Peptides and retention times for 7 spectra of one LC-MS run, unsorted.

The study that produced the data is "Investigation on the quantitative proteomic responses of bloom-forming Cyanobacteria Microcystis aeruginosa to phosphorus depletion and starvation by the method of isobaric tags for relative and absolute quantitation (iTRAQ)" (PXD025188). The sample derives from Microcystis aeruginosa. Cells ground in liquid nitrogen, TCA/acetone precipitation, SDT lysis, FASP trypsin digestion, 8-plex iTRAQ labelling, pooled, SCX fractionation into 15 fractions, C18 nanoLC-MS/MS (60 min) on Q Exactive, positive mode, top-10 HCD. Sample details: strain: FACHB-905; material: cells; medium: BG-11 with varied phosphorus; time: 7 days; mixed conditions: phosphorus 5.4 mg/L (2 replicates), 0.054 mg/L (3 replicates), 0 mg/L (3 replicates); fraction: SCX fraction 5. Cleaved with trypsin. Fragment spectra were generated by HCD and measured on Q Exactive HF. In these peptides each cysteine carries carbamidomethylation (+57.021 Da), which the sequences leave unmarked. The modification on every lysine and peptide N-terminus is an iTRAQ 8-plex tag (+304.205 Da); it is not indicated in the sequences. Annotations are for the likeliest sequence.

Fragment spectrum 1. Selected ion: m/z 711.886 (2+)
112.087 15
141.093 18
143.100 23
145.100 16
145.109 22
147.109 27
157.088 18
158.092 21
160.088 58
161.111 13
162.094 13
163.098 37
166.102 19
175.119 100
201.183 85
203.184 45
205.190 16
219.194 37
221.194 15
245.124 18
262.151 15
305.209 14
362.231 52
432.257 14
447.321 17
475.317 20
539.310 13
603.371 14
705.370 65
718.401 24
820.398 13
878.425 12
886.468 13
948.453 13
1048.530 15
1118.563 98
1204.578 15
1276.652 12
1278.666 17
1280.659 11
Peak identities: 175.12 -> y1, 262.15 -> y2, 432.26 -> y4, 705.37 -> y6, 820.40 -> y7, 948.45 -> y8, 362.23 -> b1, 475.32 -> b2, 603.37 -> b3, 718.40 -> b4, 878.43 -> b5, 1048.53 -> b7, 158.09 -> y1-NH3, 245.12 -> y2-NH3, 447.32 -> a2, 112.09 -> R-NH3 immonium, 305.21 -> whole tag
Hits:
1. GLQDCLGISR (confident)
RT (min): 23.8

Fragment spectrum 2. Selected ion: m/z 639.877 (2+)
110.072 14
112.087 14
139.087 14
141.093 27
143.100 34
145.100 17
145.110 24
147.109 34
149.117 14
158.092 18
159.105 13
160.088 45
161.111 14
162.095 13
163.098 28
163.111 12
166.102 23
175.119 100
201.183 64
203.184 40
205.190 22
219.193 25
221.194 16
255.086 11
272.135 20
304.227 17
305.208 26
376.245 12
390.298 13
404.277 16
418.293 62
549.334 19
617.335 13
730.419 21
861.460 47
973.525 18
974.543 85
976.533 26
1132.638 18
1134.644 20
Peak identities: 175.12 -> y1, 617.34 -> y5, 730.42 -> y6, 861.46 -> y7, 418.29 -> b1, 549.33 -> b2, 158.09 -> y1-NH3, 272.14 -> y2-NH3, 390.30 -> a1, 112.09 -> R-NH3 immonium
Hits:
1. LMLQTVNR (confident)
RT (min): 23.7

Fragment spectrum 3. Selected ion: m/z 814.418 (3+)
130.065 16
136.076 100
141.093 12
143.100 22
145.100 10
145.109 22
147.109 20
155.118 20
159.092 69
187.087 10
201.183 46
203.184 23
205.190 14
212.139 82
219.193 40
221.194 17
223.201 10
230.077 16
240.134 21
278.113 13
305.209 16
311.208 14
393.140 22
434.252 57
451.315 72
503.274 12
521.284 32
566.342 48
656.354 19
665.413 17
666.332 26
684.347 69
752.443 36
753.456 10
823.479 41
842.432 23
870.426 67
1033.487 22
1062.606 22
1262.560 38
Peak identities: 451.32 -> y1, 566.34 -> y2, 665.41 -> y3, 752.44 -> y4, 823.48 -> y5, 434.25 -> b1, 521.28 -> b2, 684.35 -> b3, 870.43 -> b4, 1033.49 -> b5, 1262.56 -> b7, 1062.61 -> y8-H2O, 503.27 -> b2-H2O, 666.33 -> b3-H2O, 656.35 -> a3, 842.43 -> a4, 230.08 -> int ND, 278.11 -> int YN, 393.14 -> int YND, 136.08 -> Y immonium, 159.09 -> W immonium, 305.21 -> whole tag
Hits:
1. ESYWYNDVGTVASVDK (confident)
RT (min): 26.7

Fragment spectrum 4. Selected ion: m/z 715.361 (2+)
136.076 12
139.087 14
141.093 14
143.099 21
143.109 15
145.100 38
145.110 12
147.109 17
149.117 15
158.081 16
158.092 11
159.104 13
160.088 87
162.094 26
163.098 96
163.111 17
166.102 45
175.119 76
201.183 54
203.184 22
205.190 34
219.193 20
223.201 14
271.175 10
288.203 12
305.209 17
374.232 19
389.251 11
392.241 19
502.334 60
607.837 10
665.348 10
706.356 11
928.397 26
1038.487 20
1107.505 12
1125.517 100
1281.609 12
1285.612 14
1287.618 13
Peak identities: 175.12 -> y1, 288.20 -> y2, 389.25 -> y3, 502.33 -> y4, 1038.49 -> y9, 392.24 -> b1, 928.40 -> b6, 158.09 -> y1-NH3, 271.18 -> y2-NH3, 706.36 -> p-H2O++
Hits:
1. SSSSCDITIR (confident)
RT (min): 17.3

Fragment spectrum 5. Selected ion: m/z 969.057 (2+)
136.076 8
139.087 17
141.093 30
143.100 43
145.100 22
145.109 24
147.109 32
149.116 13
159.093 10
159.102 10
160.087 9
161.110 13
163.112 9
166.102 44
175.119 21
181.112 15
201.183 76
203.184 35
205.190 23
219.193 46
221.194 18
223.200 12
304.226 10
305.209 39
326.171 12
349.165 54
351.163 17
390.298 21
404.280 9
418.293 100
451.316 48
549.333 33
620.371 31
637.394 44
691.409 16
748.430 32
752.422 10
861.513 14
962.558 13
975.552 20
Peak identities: 451.32 -> y1, 637.39 -> y2, 752.42 -> y3, 962.56 -> y5, 418.29 -> b1, 549.33 -> b2, 620.37 -> b3, 691.41 -> b4, 748.43 -> b5, 861.51 -> b6, 975.55 -> b7, 390.30 -> a1, 326.17 -> int PID, 159.09 -> W immonium, 305.21 -> whole tag
Hits:
1. IMAAGINPIDWK (confident)
RT (min): 39.6

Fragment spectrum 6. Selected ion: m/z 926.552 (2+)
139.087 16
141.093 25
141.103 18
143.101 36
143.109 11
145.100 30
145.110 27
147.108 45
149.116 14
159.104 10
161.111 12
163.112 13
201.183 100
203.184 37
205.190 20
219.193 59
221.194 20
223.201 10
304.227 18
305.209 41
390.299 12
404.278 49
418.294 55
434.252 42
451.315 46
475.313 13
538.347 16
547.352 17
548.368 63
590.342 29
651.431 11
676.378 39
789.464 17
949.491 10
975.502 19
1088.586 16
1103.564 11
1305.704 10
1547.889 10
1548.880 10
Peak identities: 451.32 -> y1, 538.35 -> y2, 651.43 -> y3, 404.28 -> b1, 475.31 -> b2, 590.34 -> b3, 975.50 -> b8, 1088.59 -> b9, 305.21 -> whole tag
Hits:
1. VADAEGGALILSK (confident)
RT (min): 29.7

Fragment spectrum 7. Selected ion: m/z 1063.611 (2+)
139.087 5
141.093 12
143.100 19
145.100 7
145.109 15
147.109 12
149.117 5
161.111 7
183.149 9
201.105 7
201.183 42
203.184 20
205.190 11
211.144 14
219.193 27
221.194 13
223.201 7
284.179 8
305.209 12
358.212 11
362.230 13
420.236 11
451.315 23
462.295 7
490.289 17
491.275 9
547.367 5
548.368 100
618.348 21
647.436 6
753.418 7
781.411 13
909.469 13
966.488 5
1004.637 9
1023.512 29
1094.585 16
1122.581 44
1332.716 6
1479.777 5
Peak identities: 451.32 -> y1, 548.37 -> y2, 647.44 -> y3, 1004.64 -> y6, 362.23 -> b1, 490.29 -> b2, 618.35 -> b3, 781.41 -> b4, 909.47 -> b5, 966.49 -> b6, 1023.51 -> b7, 1122.58 -> b8, 1332.72 -> b10, 1479.78 -> b11, 462.30 -> a2, 753.42 -> a4, 1094.59 -> a8, 183.15 -> int PL-CO, 211.14 -> int PL, 358.21 -> int PLF, 305.21 -> whole tag
Hits:
1. GQQYQGGVPLFVPK (confident)
RT (min): 30.2